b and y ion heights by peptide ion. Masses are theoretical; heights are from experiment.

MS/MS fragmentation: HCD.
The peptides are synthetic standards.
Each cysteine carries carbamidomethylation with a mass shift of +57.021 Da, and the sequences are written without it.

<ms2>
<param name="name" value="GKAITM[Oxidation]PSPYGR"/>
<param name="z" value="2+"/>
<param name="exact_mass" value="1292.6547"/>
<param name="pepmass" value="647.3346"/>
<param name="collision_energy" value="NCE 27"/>
<mz_array>175.119 186.124 232.140 257.161 370.245 462.716 471.293 492.257 554.776 579.289 618.328 618.824 676.341 802.413 823.377 924.424 1037.508 1062.529 1108.546</mz_array>
<intensity_array>6 33 3 18 24 5 8 10 9 4 21 5 100 4 26 80 26 6 38</intensity_array>
<ann>"y1" "b2" "y2" "b3" "b4" "y8++" "b5" "y4" "y10++" "y5" "b6" "y11++" "y6" "b8" "y7" "y8" "y9" "b10" "y10"</ann>
</ms2>

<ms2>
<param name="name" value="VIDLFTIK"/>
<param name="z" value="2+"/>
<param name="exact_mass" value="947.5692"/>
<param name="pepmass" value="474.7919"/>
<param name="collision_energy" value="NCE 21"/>
<mz_array>147.113 213.160 328.187 361.245 425.258 441.271 508.313 621.397 736.424 849.508</mz_array>
<intensity_array>1 31 5 2 3 1 4 5 100 16</intensity_array>
<ann>"y1" "b2" "b3" "y3" "y7++" "b4" "y4" "y5" "y6" "y7"</ann>
</ms2>

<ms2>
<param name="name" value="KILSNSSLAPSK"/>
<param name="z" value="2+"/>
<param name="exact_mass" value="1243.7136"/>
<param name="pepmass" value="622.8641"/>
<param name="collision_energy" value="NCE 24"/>
<mz_array>147.113 234.145 242.186 331.198 345.195 355.270 402.235 442.302 502.275 515.319 556.345 558.817 602.351 689.383 730.409 803.426 843.493 890.458 914.531 1003.542 1011.583 1098.615 1116.626</mz_array>
<intensity_array>13 8 18 96 2 12 20 4 2 1 2 5 6 14 2 16 12 41 80 100 2 12 41</intensity_array>
<ann>"y1" "y2" "b2" "y3" "y7++" "b3" "y4" "b4" "y10++" "y5" "b5" "y11++" "y6" "y7" "b7" "y8" "b8" "y9" "b9" "y10" "b10" "b11" "y11"</ann>
</ms2>

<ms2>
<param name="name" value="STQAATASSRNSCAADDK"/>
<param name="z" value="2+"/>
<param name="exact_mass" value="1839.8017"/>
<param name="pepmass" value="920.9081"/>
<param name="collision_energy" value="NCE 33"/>
<mz_array>147.113 189.087 262.140 317.146 377.167 388.183 448.204 459.220 519.241 560.267 631.305 641.278 679.272 691.802 727.320 762.839 766.304 826.868 847.855 877.392 880.346 961.470 1036.448 1075.513 1123.480 1162.545 1210.512 1281.549 1322.575 1382.596 1393.612 1453.634 1464.650 1524.671 1579.677 1694.703</mz_array>
<intensity_array>27 8 100 21 39 44 28 17 18 4 3 3 8 17 18 23 4 30 4 7 4 7 3 7 17 4 36 27 8 37 13 21 13 13 31 4</intensity_array>
<ann>"y1" "b2" "y2" "b3" "y3" "b4" "y4" "b5" "y5" "b6" "b7" "y12++" "y6" "y13++" "y14++" "y15++" "y7" "y16++" "b17++" "y17++" "y8" "b10" "y9" "b11" "y10" "b12" "y11" "y12" "b13" "y13" "b14" "y14" "b15" "y15" "b16" "b17"</ann>
</ms2>

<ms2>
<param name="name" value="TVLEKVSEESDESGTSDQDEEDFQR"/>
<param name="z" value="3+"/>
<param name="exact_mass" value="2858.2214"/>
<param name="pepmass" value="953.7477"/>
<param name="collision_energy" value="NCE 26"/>
<mz_array>175.119 201.123 303.178 314.207 443.250 450.246 533.725 565.273 571.345 634.755 670.413 685.279 694.315 713.789 757.305 757.445 796.370 823.358 886.488 938.385 1015.531 1066.444 1102.563 1181.471 1208.997 1217.590 1268.503 1273.518 1330.060 1346.632 1369.550 1426.572 1433.664 1490.686 1513.604</mz_array>
<intensity_array>33 66 26 16 14 45 11 55 13 12 48 10 47 9 13 32 9 60 25 100 34 54 17 75 12 29 89 12 28 25 26 30 30 9 21</intensity_array>
<ann>"y1" "b2" "y2" "b3" "b4" "y3" "y8++" "y4" "b5" "y10++" "b6" "y11++" "y5" "y12++" "y13++" "b7" "b15++" "y6" "b8" "y7" "b9" "y8" "b10" "y9" "y21++" "b11" "y10" "y22++" "y23++" "b12" "y11" "y12" "b13" "b14" "y13"</ann>
</ms2>

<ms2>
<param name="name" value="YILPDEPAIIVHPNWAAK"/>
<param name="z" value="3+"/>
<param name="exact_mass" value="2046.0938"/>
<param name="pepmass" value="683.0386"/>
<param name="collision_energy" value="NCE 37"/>
<mz_array>147.113 159.094 218.150 277.155 289.187 390.239 412.214 475.266 518.290 574.832 589.309 610.351 658.877 686.362 723.399 780.912 823.421 829.438 885.981 922.489 1035.573 1148.657 1219.695 1316.747 1560.817</mz_array>
<intensity_array>22 3 15 100 10 2 4 11 4 5 11 4 19 100 2 4 28 7 2 27 29 10 7 23 2</intensity_array>
<ann>"y1" "imm W" "y2" "b2" "y3" "b3" "y7++" "y4" "y9++" "y10++" "y5" "y11++" "y12++" "y6" "y13++" "y14++" "y7" "y15++" "y16++" "y8" "y9" "y10" "y11" "y12" "y14"</ann>
</ms2>

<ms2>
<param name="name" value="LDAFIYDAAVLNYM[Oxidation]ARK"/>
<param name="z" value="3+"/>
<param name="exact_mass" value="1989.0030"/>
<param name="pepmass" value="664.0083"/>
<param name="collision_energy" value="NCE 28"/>
<mz_array>147.113 229.118 300.155 447.224 505.776 521.286 541.295 576.813 634.327 684.350 715.858 772.401 798.393 838.398 845.935 881.453 911.477 938.967 1010.545 1081.582 1152.619 1267.646 1430.710</mz_array>
<intensity_array>23 70 47 20 4 5 6 17 31 15 100 83 22 25 55 53 39 32 19 14 9 11 12</intensity_array>
<ann>"y1" "b2" "b3" "b4" "y8++" "y4" "y9++" "y10++" "y11++" "y5" "y12++" "y13++" "y6" "b7" "y14++" "y15++" "y7" "y16++" "y8" "y9" "y10" "y11" "y12"</ann>
</ms2>

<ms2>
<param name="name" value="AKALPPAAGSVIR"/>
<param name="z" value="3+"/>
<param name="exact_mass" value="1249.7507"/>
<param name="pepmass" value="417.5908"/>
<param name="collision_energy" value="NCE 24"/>
<mz_array>175.119 194.139 200.139 237.655 241.160 271.176 288.203 289.687 301.685 325.205 360.724 384.261 385.730 387.271 389.235 434.256 474.303 481.313 531.325 578.366 602.362 649.403 673.399 770.452 777.462 864.494 867.505</mz_array>
<intensity_array>6 1 3 3 27 3 14 46 4 12 7 29 10 15 3 43 27 56 100 1 83 56 40 19 3 1 1</intensity_array>
<ann>"y1" "y3++" "b2" "y4++" "b5++" "b3" "y2" "b6++" "y6++" "b7++" "b8++" "b4" "y8++" "y3" "b9++" "y9++" "y4" "b5" "y5" "b6" "y6" "b7" "y7" "y8" "b9" "b10" "y9"</ann>
</ms2>

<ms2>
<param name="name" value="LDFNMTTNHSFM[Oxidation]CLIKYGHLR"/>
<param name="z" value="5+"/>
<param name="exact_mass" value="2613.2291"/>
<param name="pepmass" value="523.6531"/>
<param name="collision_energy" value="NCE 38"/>
<mz_array>175.119 213.135 229.118 288.203 323.177 387.218 387.224 425.262 443.767 482.283 500.309 580.324 645.347 653.842 709.010 773.442 839.421 886.526 999.610 1159.641</mz_array>
<intensity_array>32 4 22 10 9 35 35 13 12 53 5 21 100 9 4 73 3 26 7 9</intensity_array>
<ann>"y1" "y3++" "b2" "y2" "y5++" "y9+++" "y6++" "y3" "y7++" "y4" "y8++" "y9++" "y5" "y10++" "y17+++" "y6" "y13++" "y7" "y8" "y9"</ann>
</ms2>

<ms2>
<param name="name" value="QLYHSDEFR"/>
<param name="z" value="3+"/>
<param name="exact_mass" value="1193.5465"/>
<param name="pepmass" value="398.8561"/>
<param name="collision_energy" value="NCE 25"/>
<mz_array>175.119 242.150 271.640 322.187 327.148 395.678 451.230 477.209 533.751 566.257 653.289 790.348</mz_array>
<intensity_array>13 1 4 56 5 90 35 95 13 28 100 11</intensity_array>
<ann>"y1" "b2" "b4++" "y2" "y5++" "y6++" "y3" "y7++" "y8++" "y4" "y5" "y6"</ann>
</ms2>

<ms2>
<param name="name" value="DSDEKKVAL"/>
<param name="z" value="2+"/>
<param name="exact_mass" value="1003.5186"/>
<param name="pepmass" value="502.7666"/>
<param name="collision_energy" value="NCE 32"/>
<mz_array>132.102 203.066 203.139 279.702 302.207 318.093 344.224 401.737 430.302 437.219 445.253 447.136 558.397 575.231 687.440 703.326 802.394 873.431</mz_array>
<intensity_array>73 51 91 2 3 32 18 46 27 45 100 18 41 7 25 39 49 19</intensity_array>
<ann>"y1" "b2" "y2" "y5++" "y3" "b3" "y6++" "y7++" "y4" "b8++" "y8++" "b4" "y5" "b5" "y6" "b6" "b7" "b8"</ann>
</ms2>

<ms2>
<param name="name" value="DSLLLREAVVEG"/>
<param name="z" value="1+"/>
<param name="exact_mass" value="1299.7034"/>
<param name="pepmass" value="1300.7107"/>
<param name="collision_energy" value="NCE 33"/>
<mz_array>316.150 429.234 542.318 698.420 759.400 827.462 1185.684</mz_array>
<intensity_array>78 100 24 40 27 17 38</intensity_array>
<ann>"b3" "b4" "b5" "b6" "y7" "b7" "y11"</ann>
</ms2>

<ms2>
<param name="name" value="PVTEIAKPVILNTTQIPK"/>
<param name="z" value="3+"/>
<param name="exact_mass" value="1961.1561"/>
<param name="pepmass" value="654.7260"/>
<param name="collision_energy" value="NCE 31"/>
<mz_array>147.113 197.128 244.166 298.176 357.250 427.219 468.282 524.824 540.303 586.356 611.340 612.372 638.387 676.419 687.404 711.938 739.435 768.480 801.446 883.525 914.531 933.059 935.556 1027.615 1048.640 1126.683 1161.724 1223.736</mz_array>
<intensity_array>19 85 100 20 9 26 9 4 20 11 16 13 4 12 19 3 21 3 37 44 30 10 10 16 11 4 3 56</intensity_array>
<ann>"y1" "b2" "y2" "b3" "y3" "b4" "b9++" "b10++" "b5" "y5" "b6" "y11++" "b12++" "y12++" "y6" "y13++" "b7" "y14++" "y7" "y16++" "y8" "y17++" "b9" "y9" "b10" "y10" "b11" "y11"</ann>
</ms2>